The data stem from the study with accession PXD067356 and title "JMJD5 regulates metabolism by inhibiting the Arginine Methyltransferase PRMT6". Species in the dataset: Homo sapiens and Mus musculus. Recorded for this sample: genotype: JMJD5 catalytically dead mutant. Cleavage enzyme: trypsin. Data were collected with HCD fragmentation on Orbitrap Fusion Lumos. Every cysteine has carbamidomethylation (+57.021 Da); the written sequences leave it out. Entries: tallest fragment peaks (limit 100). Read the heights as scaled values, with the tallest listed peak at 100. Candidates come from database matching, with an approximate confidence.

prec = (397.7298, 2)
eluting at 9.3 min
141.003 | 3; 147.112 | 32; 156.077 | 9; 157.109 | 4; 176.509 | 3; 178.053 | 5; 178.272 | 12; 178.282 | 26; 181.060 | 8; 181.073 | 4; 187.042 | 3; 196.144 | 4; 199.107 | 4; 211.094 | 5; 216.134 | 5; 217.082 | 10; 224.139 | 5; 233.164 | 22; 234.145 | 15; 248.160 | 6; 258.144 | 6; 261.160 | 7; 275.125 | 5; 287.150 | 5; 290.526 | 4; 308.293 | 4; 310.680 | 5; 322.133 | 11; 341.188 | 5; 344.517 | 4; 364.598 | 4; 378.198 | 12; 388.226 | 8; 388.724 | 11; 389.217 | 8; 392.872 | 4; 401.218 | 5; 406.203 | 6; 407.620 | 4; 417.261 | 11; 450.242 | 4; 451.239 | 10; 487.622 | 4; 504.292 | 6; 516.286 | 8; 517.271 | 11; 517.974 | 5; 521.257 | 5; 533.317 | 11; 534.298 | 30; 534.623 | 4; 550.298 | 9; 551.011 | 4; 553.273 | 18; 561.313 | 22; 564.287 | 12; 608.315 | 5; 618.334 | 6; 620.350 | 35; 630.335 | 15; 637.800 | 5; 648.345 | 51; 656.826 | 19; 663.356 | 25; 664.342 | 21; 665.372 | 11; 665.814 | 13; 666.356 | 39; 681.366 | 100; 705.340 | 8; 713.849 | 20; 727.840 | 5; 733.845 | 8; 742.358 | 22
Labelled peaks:
147.112,y1 +K
234.145,y2 +S
378.198,y4 +SG
534.298,y5 +R
681.366,y6 +F
341.188,y6²⁺
261.160,b2 +LF
417.261,b3 +R
504.292,b4 +S
561.313,b5 +G
648.345,b6 +S
216.134,y2-H2O
516.286,y5-H2O
517.271,y5-NH3
663.356,y6-H2O
664.342,y6-NH3
630.335,b6-H2O
233.164,a2
533.317,a5
620.350,a6
388.724,precursor-H2O²⁺
389.217,precursor-NH3²⁺
Best match: LFRSGSK (prob. 99%)
Precursor mass error: +0.5 ppm
Backbone bonds with an ion: 6 of 6
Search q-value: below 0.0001
Protein: UDP-N-acetylglucosamine transferase subunit ALG13 (ALG13, Q9NP73)
Residues: 387-393
Measured neutral mass: 793.445 Da
Residues the ladder does not order: none